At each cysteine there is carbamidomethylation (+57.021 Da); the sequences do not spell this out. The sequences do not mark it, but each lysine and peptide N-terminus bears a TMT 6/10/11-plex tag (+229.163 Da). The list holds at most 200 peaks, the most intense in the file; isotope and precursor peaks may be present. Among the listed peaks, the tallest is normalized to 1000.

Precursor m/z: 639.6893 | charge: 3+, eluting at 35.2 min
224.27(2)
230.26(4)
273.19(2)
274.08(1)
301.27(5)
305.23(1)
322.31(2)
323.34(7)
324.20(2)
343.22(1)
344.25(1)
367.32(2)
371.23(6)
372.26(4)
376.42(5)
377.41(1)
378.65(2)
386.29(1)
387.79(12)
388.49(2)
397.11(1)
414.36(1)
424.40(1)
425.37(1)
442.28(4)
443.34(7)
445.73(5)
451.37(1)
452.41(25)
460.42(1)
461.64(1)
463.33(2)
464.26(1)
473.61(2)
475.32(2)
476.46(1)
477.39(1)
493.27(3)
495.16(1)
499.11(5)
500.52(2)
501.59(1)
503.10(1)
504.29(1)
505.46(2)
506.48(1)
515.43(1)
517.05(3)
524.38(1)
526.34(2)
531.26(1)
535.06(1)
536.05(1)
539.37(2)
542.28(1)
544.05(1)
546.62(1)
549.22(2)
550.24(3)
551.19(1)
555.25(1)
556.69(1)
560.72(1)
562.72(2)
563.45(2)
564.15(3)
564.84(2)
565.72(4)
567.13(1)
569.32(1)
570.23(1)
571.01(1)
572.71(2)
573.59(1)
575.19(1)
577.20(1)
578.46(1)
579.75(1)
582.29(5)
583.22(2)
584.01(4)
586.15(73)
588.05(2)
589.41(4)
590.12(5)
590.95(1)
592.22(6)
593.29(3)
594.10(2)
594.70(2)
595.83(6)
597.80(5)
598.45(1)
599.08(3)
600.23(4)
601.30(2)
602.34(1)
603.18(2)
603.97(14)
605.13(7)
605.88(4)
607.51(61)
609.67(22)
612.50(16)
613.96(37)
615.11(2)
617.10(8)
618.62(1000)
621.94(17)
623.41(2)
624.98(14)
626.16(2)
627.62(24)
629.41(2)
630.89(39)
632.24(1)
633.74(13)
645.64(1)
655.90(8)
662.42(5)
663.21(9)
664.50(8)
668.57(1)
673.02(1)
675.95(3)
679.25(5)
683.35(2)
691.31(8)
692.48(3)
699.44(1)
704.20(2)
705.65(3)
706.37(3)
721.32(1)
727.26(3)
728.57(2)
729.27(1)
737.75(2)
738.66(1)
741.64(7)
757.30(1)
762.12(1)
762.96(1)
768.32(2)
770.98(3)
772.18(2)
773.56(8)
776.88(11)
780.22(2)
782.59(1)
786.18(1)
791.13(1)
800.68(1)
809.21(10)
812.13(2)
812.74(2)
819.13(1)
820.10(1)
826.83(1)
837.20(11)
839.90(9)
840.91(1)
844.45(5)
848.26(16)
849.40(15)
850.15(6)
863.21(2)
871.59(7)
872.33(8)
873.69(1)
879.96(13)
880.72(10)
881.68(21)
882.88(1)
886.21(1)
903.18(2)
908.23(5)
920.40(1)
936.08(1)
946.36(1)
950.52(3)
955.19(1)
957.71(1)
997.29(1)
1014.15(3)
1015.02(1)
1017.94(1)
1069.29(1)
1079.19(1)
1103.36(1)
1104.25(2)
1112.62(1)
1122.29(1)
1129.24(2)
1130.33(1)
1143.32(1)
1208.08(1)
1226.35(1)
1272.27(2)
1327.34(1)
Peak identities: [(452.41, "y5^2+"), (613.96, "y8^2+ +PPE")]
Possible identities:
- AAAM[Oxidation]TPPEEELKR [90%]
Mods: oxidation on M4
Calculated mass: 1916.0443 Da
Explained intensity: 3%
Backbone bonds with an ion: 2 of 12
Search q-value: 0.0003

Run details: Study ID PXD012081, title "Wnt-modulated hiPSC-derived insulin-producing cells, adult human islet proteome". Material from Homo sapiens was analysed. The sample: run type: fraction series; material: hiPSC-derived pancreatic endocrine cells and adult pancreatic islets (mixed in TMT pool); extract: basic pH reversed-phase peptide fraction. Digestion was done with trypsin. MS2 spectra: CID, acquired on Orbitrap Fusion. Expect fragment mass errors of up to 0.5 m/z.